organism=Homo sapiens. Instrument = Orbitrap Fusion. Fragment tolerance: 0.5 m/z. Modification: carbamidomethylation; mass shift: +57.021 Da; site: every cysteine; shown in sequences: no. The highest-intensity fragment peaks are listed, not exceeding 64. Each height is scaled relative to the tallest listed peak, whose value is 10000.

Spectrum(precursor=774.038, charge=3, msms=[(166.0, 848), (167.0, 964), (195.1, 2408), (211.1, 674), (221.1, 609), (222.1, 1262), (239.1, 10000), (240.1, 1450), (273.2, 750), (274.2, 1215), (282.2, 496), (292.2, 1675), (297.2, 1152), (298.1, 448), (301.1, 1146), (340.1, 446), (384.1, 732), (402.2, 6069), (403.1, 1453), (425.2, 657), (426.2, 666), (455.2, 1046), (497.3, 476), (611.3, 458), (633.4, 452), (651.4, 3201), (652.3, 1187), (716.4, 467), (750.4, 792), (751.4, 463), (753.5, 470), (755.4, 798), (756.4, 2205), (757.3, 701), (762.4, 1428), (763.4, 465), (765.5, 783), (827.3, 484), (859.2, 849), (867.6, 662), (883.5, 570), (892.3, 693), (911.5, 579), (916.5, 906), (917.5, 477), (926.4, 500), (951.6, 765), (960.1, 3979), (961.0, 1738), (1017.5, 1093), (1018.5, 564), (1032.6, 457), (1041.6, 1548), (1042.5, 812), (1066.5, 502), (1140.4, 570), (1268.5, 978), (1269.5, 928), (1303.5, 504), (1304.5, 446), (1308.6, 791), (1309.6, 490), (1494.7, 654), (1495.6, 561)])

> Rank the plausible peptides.
THYPAQQGEYQTHQPVYHK(+8) (0.99)

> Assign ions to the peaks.
* 239.1 = b2
* 402.2 = b3
* 960.1 = y16++
* 651.4 = y5
* 292.2 = y2
* 1041.6 = y17++
* 403.1 = b3 iso1
* 762.4 = y6-NH3 or b13-H2O++
* 222.1 = b2-NH3
* 274.2 = y2-H2O
* 1017.5 = y8
* 455.2 = y3
* 916.5 = y7
* 1308.6 = y10
* 384.1 = b3-H2O
* 211.1 = a2
* 1494.7 = y12
* 221.1 = b2-H2O
* 911.5 = y15++
* 883.5 = b8
* 1018.5 = y8 iso1
* 1495.6 = y12 iso1
* 1303.5 = b11
* 1309.6 = y10 iso1
* 917.5 = y7 iso1
* 1032.6 = y17-H2O++
* 633.4 = y5-H2O
* 1304.5 = b11 iso1